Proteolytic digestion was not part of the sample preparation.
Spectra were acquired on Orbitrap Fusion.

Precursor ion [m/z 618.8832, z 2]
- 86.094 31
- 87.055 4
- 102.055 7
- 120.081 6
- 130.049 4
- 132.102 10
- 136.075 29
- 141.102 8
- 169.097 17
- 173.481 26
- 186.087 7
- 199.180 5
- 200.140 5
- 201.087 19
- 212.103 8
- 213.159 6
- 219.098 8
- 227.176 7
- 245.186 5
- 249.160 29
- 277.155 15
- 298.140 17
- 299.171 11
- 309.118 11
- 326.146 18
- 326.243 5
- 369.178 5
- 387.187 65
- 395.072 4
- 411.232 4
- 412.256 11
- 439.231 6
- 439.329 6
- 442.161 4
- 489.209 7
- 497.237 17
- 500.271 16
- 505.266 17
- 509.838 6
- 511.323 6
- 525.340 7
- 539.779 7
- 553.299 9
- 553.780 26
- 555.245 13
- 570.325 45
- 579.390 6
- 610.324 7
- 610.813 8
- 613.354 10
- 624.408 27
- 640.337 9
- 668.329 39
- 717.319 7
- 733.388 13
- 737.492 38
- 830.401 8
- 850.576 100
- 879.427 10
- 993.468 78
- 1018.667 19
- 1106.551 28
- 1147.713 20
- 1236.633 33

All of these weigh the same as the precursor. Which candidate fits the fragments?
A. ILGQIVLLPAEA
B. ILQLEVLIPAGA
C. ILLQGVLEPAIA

Answer: A

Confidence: very high
Peaks accounted for: 219.098 [y_2] | 387.187 [y_4] | 500.271 [y_5] | 613.354 [y_6] | 227.176 [b_2] | 412.256 [b_4] | 525.340 [b_5] | 624.408 [b_6] | 737.492 [b_7] | 850.576 [b_8] | 1018.667 [b_10] | 1147.713 [b_11] | 201.087 [y_2-H2O] | 369.178 [y_4-H2O] | 199.180 [a_2] | 298.140 [internal PAE] | 299.171 [internal LGQ] | 326.243 [internal IVL] | 439.329 [internal IVLL] | 86.094 [imm. L/I] | 102.055 [imm. E]
Probable second peptide in the scan: YLLDYPNNLL, 2+, precursor 619.33. Ions: 132.102 [y_1] | 245.186 [y_2] | 277.155 [b_2] | 505.266 [b_4] | 570.325 [y_5] | 668.329 [b_5] | 733.388 [y_6] | 879.427 [b_7] | 993.468 [b_8] | 1106.551 [b_9]